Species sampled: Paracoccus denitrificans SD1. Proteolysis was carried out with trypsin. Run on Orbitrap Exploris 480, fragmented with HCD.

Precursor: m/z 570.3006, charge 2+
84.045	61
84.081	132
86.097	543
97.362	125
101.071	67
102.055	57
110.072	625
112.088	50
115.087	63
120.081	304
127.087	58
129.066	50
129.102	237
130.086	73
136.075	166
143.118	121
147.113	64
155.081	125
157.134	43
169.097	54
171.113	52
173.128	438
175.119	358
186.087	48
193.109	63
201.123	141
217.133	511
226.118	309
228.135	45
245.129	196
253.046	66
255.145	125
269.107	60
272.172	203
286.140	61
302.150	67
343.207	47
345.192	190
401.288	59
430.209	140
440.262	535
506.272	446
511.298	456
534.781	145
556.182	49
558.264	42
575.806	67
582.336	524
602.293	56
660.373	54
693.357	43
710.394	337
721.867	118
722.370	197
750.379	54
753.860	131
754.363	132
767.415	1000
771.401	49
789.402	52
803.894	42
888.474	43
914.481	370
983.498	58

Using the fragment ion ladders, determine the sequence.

Precursor m/z 570.3006 at 2+ works out to 1138.587 Da neutral mass.

Reading from the C-terminal end, the y series starts at water plus a proton (19.018):
y1 175.119: +156.101 = R
y2 272.172: +97.053 = P
y3 343.207: +71.035 = A
y4 440.262: +97.055 = P
y5 511.298: +71.036 = A
y6 582.336: +71.038 = A
y7 710.394: +128.058 = Q
y8 767.415: +57.021 = G
y9 914.481: +147.066 = F
What remains between the final y ion and the whole peptide (MH+)? 225.11 = possibly P + Q

b series, N-terminal residue first, counted from a proton (1.007):
b ion 129.066: +128.059 = possibly Q, or A + G
b ion 226.118: +97.052 = P
b ion 430.209: +204.091 = possibly F + G
b ion 558.264: +128.055 = Q

Together the steps give [gap 128.059]PFGQAAPAPR, with each open stretch written as its mass.

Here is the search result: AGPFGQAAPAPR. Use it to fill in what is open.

128.059: AG, 128.059 by calculation
Total: 1138.588 Da calculated, 1138.587 Da from the precursor.

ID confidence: 99%
Explained peaks:
84.045 → immonium Q-NH3
101.071 → a2
112.088 → immonium R-NH3
120.081 → immonium F
127.087 → int. GP-CO
129.066 → b2
155.081 → int. GP
169.097 → int. AP
175.119 → y1
186.087 → int. GQ
217.133 → int. PF-CO
226.118 → b3
245.129 → int. PF
255.145 → y2-NH3
272.172 → y2
302.150 → int. GPF
343.207 → y3
430.209 → b5
440.262 → y4
506.272 → y10++
511.298 → y5
534.781 → y11++
558.264 → b6
582.336 → y6
710.394 → y7
750.379 → y8-NH3
767.415 → y8
914.481 → y9